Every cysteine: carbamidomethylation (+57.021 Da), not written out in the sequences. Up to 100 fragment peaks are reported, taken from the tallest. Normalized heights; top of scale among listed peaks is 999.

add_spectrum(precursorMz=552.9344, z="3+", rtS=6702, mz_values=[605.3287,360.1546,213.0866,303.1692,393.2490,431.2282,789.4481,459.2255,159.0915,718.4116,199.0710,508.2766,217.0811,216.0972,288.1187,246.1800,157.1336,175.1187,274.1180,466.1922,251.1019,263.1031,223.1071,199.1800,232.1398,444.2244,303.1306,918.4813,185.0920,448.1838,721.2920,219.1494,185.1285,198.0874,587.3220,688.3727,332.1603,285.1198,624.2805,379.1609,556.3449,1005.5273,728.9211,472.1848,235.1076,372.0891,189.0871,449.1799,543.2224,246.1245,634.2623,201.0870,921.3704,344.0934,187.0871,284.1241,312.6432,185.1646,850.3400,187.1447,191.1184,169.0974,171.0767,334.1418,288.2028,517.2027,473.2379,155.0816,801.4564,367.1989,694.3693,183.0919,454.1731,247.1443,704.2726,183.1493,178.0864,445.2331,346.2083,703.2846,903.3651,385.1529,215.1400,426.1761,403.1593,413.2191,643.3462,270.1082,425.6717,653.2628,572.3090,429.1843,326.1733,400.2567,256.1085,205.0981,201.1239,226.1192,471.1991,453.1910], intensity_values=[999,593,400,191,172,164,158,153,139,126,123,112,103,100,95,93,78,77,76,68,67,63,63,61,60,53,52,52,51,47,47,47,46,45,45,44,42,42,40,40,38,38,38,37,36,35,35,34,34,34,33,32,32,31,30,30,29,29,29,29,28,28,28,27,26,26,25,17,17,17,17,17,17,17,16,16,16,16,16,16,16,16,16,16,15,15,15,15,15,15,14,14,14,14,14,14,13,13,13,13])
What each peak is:
* 246.1800 = y2
* 393.2490 = y3
* 508.2766 = y4
* 605.3287 = y5
* 303.1692 = y5 2+
* 718.4116 = y6
* 789.4481 = y7
* 1005.5273 = y9
* 251.1019 = b2
* 379.1609 = b3
* 466.1922 = b4
* 587.3220 = y5-H2O
* 448.1838 = b4-H2O
* 634.2623 = b5-H2O
* 721.2920 = b6-H2O
* 850.3400 = b7-H2O
* 921.3704 = b8-H2O
* 223.1071 = a2
* 157.1336 = internal-AL-CO
* 185.0920 = internal-PD-CO
* 185.1285 = internal-AL
* 189.0871 = internal-SE-CO
* 198.0874 = internal-SQ-H2O
* 199.0710 = internal-SE-H2O
* 201.0870 = internal-EA
* 213.0866 = internal-PD
* 216.0972 = internal-SQ
* 217.0811 = internal-SE
* 219.1494 = internal-FV-CO
* 235.1076 = internal-DF-CO
* 246.1245 = internal-SW-CO
* 247.1443 = internal-FV
* 256.1085 = internal-SW-H2O
* 263.1031 = internal-DF
* 270.1082 = internal-SEA-H2O
* 274.1180 = internal-SW
* 285.1198 = internal-SQS-H2O
* 288.1187 = internal-SEA
* 303.1306 = internal-SQS
* 326.1733 = internal-LPD
* 360.1546 = internal-PDF
* 385.1529 = internal-WSE-H2O
* 403.1593 = internal-WSE
* 459.2255 = internal-PDFV
* 473.2379 = internal-LPDF
* 159.0915 = imm. W
Proposed peptides:
* YSQSWSEALPDFVK (confidence 0.99)
Modified residues: none; Elemental formula: C77H109N17O24; Theoretical neutral mass: 1655.7831 Da; Bonds covered: 10 of 13; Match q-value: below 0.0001; Protein: Acetolactate synthase (ilvB, Q3V7J4); Neutral mass: 1655.781 Da; Residues whose order the peaks leave open: Y1-S2, S6-E7, V13-K14

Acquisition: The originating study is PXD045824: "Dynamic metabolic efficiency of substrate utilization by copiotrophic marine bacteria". The study covers Alteromonas macleodii and Ruegeria pomeroyi DSS-3. Conditions of this sample: strain: DSS-3; material: cells; medium: acetate. The proteins had been digested by trypsin. Analysis was carried out on Orbitrap Fusion.